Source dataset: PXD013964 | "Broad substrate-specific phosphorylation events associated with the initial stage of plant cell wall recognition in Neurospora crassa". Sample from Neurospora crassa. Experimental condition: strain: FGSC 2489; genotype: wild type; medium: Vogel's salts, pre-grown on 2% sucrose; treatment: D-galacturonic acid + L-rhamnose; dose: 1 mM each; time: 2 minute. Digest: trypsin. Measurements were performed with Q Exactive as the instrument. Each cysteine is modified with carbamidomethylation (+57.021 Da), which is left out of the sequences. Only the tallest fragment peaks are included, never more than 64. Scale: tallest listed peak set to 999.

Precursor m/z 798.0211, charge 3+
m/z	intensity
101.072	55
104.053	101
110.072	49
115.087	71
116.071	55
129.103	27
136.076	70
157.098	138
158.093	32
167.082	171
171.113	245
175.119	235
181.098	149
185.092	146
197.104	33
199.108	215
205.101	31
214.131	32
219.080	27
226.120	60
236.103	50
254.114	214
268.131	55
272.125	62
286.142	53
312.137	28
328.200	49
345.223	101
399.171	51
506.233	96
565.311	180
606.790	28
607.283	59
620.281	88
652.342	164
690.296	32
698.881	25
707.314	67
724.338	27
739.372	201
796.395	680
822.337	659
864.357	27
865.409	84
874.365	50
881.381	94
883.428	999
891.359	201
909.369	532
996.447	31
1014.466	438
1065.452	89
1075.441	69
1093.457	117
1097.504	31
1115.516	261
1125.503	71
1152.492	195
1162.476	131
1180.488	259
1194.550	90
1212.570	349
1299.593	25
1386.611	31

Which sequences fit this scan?
GRYENSDSPSSPTMSGSSGYGLR
Confidence: secure

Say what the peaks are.
175.119 (y1), 345.223 (y3), 565.311 (y5), 652.342 (y6), 739.372 (y7), 796.395 (y8), 883.428 (y9), 1014.466 (y10), 1115.516 (y11), 1212.570 (y12), 606.790 (y12^2+), 1299.593 (y13), 214.131 (b2), 506.233 (b4), 620.281 (b5), 707.314 (b6), 822.337 (b7), 909.369 (b8), 1093.457 (b10), 1180.488 (b11), 158.093 (y1-NH3), 328.200 (y3-NH3), 865.409 (y9-H2O), 996.447 (y10-H2O), 1097.504 (y11-H2O), 1194.550 (y12-H2O), 197.104 (b2-NH3), 891.359 (b8-H2O), 1075.441 (b10-H2O), 1162.476 (b11-H2O), 881.381 (a8), 1152.492 (a11), 157.098 (int. SP-CO), 167.082 (int. SP-H2O), 171.113 (int. GL), 181.098 (int. PT-H2O), 185.092 (int. SP), 199.108 (int. PT), 219.080 (int. MS), 254.114 (int. SPS-H2O), 268.131 (int. SPT-H2O), 272.125 (int. SPS), 286.142 (int. SPT), 104.053 (imm(M)), 136.076 (imm(Y))

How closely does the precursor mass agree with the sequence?
From the calculated m/z, 798.0205, an error of +0.7 ppm follows.

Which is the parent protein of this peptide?
Small ribosomal subunit protein bS1m (mrp51, A7UWX2), residues 448 to 470.